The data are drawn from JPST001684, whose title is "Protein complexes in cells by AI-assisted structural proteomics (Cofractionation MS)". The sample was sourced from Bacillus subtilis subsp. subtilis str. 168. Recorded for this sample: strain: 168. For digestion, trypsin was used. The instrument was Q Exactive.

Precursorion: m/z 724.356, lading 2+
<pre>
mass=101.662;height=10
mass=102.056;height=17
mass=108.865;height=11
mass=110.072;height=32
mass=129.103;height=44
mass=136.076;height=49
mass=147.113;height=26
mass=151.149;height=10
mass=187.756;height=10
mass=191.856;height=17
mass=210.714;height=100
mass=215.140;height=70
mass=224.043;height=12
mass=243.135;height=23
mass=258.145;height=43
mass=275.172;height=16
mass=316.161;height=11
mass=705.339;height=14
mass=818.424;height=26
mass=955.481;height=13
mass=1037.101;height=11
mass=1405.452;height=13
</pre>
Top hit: EIYSHLTEAEQK
How sure: very high
Mods: none
Chemical formula: C63H98N16O23
Calculated monoisotopic mass: 1446.6991 Da
Share of listed intensity explained: 65%
Bond coverage: 6 of 11
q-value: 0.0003
Species: Bacillus subtilis
Measured neutral mass: 1446.697 Da
Order not shown by the fragments: E1-I2, Y3-S4, T7-E10
Fragment ions:
m/z 102.056: a1
m/z 110.072: immonium H
m/z 129.103: y1-H2O
m/z 136.076: immonium Y
m/z 147.113: y1
m/z 215.140: a2
m/z 243.135: b2
m/z 258.145: y2-NH3
m/z 275.172: y2
m/z 705.339: y6
m/z 818.424: y7
m/z 955.481: y8